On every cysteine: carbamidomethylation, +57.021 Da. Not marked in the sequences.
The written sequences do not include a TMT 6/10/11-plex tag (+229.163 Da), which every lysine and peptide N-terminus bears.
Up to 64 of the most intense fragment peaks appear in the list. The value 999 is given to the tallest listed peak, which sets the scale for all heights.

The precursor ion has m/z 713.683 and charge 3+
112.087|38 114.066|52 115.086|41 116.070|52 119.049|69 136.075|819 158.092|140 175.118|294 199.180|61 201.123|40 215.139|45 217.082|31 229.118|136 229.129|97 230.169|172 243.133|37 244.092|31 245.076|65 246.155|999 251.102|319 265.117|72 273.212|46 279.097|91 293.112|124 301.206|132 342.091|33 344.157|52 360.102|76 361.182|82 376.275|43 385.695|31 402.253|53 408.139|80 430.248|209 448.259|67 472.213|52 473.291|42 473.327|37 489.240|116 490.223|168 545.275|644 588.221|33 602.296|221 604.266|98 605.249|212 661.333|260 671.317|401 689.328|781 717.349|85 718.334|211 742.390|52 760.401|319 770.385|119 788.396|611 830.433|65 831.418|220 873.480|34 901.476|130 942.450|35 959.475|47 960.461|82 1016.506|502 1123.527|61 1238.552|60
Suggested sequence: AEDGSVIDYELIDQ[Deamidated]DAR, firm
PTMs: deamidation on Q14 | Cleavages seen: 16 of 16 | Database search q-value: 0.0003 | Protein match: Annexin A2 (ANXA2, P07355) | Protein's organism: Homo sapiens | Precursor neutral mass: 2138.027 Da | Order taken from the database: none
Ions assigned:
mz,ion
246.155,y2+
136.075,imm Y
689.328,b5+
545.275,b3+
788.396,b6+
1016.506,b8+
671.317,b5-H2O+
251.102,int. DY-CO
760.401,a6+
175.118,y1+
661.333,a5+
602.296,b4+
831.418,y7+
605.249,y5+
718.334,y6+
430.248,b2+
230.169,cleaved tag
490.223,y4+
158.092,y1-NH3+
229.118,int. ID
301.206,b1+
901.476,b7+
293.112,int. YE
770.385,b6-H2O+
229.129,y2-NH3+
279.097,int. DY
960.461,y8+
361.182,y3+
408.139,int. DYE
360.102,int. DQ[Deamidated]D
265.117,int. YE-CO
245.076,int. ED
1123.527,y9+
1238.552,y10+
402.253,a2+
472.213,y4-H2O+
344.157,y3-NH3+
273.212,a1+
215.139,int. EL-CO
201.123,int. ID-CO
112.087,imm R-NH3
243.133,int. EL
942.450,y8-H2O+
873.480,a7+
588.221,y5-NH3+
217.082,int. ED-CO

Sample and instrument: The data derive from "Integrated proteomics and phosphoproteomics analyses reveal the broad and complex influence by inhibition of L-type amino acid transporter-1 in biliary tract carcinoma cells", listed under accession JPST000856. Species sampled: Homo sapiens. Conditions of this sample: strain: HuCCT1; material: biliary tract cancer cells; extract: whole proteome. Cleaved with trypsin. The mass spectrometer used for acquisition was Q Exactive.